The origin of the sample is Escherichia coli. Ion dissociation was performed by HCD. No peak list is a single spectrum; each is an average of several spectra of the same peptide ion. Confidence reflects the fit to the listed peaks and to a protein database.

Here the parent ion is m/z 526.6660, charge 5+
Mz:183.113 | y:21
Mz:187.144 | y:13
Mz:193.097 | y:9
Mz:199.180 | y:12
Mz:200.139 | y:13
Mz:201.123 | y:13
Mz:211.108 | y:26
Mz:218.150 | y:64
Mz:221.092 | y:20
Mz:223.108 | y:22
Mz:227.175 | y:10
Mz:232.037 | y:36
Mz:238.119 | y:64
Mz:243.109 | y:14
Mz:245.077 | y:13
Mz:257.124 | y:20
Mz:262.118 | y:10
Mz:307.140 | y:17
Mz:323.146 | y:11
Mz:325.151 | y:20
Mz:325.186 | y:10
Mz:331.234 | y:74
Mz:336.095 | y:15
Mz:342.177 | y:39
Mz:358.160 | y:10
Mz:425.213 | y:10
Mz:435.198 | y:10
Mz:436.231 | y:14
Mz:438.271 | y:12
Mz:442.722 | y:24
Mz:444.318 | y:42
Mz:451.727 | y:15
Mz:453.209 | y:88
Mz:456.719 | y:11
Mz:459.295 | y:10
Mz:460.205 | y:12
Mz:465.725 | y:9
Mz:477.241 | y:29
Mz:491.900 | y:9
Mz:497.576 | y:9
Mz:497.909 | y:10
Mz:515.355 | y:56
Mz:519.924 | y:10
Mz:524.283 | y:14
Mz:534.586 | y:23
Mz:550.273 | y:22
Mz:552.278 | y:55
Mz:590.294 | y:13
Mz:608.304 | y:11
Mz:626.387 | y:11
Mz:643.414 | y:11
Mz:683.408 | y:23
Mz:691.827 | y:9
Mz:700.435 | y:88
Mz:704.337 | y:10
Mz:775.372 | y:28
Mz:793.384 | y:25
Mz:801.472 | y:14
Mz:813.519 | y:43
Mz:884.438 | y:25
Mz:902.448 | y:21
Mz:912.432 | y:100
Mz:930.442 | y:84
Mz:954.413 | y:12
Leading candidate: REDLLHGGAH[Phospho]KT[Phospho]NQVLGQALLAK 90%
Modified residues: phosphorylation on H10 and phosphorylation on T12; Chemical formula: C107H183N35O38P2; Monoisotopic mass: 2628.2939 Da; Protein: Tryptophan synthase beta chain (trpB, P0A879); Order not shown by the fragments: R1-V15, A22-K23
Labelled peaks: 700.435 (y7), 331.234 (y3), 218.150 (y2), 515.355 (y5), 813.519 (y8), 444.318 (y4), 342.177 (int(NQV)), 683.408 (y7-17), 257.124 (int(GQA)), 200.139 (y2-18), 201.123 (y2-17), 626.387 (y6-17), 643.414 (y6), 323.146 (int(HGGA)), 358.160 (int(EDL))